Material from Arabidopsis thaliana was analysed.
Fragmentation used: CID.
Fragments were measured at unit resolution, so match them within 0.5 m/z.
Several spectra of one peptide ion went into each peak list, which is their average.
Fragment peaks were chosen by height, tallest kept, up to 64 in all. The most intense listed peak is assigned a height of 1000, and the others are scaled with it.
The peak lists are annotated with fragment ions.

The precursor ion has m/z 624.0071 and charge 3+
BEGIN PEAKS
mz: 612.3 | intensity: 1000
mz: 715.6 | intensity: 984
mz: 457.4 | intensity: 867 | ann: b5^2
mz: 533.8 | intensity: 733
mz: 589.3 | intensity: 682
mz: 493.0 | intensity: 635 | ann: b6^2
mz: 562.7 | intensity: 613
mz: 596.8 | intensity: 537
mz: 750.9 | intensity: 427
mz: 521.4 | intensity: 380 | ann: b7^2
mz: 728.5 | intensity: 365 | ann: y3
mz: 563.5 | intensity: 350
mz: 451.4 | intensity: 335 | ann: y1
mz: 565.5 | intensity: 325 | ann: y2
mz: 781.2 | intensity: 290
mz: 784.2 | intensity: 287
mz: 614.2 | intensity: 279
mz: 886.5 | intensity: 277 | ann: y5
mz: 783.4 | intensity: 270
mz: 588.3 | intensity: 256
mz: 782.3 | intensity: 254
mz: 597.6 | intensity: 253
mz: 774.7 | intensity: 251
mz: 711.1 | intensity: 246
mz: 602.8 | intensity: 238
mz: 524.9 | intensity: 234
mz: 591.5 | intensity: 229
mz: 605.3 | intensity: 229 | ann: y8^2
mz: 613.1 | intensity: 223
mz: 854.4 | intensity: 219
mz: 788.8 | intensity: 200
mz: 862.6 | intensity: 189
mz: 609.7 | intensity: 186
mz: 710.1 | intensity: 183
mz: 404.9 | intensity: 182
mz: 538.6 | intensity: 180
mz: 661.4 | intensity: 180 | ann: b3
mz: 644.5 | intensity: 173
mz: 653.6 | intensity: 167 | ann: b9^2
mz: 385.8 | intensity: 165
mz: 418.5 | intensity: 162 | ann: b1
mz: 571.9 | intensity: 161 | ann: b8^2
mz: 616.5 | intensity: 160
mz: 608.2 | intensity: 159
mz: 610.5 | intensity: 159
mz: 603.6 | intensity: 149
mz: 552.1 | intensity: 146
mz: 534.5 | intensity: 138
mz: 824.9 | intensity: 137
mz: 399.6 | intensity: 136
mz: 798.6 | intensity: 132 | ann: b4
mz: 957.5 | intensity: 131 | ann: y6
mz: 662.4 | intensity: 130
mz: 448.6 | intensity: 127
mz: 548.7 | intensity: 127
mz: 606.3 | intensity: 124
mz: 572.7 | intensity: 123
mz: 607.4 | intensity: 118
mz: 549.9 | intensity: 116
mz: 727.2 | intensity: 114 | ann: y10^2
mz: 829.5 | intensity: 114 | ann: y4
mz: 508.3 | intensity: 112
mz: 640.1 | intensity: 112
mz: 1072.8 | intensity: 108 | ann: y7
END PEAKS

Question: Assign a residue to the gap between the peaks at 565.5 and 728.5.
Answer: A gap of 163.0 fits tyrosine (Y), residue mass 163.1.

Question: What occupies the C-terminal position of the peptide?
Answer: Lysine (K)

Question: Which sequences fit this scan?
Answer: (itraq8)-LGWHDAGTYNK(itraq8)
Confidence: 0.99
Next best: none

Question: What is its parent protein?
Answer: L-ascorbate peroxidase S, chloroplastic/mitochondrial (APXS, Q42592), residues 130 to 140 (shared; other genes: 1).

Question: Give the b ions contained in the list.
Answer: b1, b3, b4, b5, b6, b7, b8 and b9.

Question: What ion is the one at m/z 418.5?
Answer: m/z 418.5 is identified as b1, representing the first residue (L), charge 1+.